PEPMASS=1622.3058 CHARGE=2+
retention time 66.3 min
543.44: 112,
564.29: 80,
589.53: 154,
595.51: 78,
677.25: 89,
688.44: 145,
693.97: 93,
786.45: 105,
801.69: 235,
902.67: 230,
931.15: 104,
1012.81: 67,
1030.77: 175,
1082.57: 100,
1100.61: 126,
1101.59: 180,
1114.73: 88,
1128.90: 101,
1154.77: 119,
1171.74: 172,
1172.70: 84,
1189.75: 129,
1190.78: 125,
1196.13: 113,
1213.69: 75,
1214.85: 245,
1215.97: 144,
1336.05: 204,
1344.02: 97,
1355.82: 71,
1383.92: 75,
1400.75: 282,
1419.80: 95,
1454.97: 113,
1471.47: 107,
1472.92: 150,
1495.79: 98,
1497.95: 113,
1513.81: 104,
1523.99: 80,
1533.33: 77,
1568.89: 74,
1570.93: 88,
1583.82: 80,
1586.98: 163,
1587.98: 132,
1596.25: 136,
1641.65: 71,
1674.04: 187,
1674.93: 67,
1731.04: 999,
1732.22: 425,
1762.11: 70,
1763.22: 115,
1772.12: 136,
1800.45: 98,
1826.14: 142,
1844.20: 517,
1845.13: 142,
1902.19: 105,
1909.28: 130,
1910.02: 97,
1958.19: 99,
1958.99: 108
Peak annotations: 589.53 -> y5, 688.44 -> y6, 801.69 -> y7, 902.67 -> y8, 1030.77 -> y9, 1214.85 -> y11, 1344.02 -> y12, 1472.92 -> y13, 1586.98 -> y14, 1674.04 -> y15, 1731.04 -> y16, 1844.20 -> y17, 1958.19 -> y18, 1189.75 -> b13, 1400.75 -> b15, 1513.81 -> b16, 1570.93 -> b17, 1772.12 -> b19, 1012.81 -> y9-H2O, 1454.97 -> y13-H2O, 1568.89 -> y14-H2O, 1826.14 -> y17-H2O, 595.51 -> b7-H2O, 1100.61 -> b12-H2O, 1101.59 -> b12-NH3, 1171.74 -> b13-H2O, 1383.92 -> b15-NH3, 1495.79 -> b16-H2O, 1215.97 -> y11+i, 1587.98 -> y14+i, 1674.93 -> y15+i, 1732.22 -> y16+i, 1845.13 -> y17+i
ID: GLNTAVGDEGGFAPNLGSNEEALQTIVEAIEK (90%)
Monoisotopic mass: 3242.5943 Da | Explained intensity: 66% | Backbone bonds with an ion: 14 of 31 | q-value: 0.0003 | Protein: Enolase (eno, P37869) | Protein positions: 197-228 | Measured neutral mass: 3242.597 Da | Residues whose order the peaks leave open: G1-A13, A22-L23, E28-K32

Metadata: The sample derives from Bacillus subtilis subsp. subtilis str. 168. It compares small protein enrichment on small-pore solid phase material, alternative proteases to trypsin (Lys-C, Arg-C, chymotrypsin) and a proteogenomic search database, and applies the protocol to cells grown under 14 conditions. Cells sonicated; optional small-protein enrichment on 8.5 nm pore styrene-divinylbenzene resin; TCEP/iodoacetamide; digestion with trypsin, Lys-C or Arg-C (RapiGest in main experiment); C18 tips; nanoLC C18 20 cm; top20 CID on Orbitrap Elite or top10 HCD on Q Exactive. Sample conditions: strain: 168 trp+; material: cells (intracellular proteins); extract: Lys-C digest; method: LTQ Orbitrap Elite, CID. Proteolytic enzyme: trypsin. Fragmentation type: CID. MS2 resolution: low (0.5 m/z tolerance).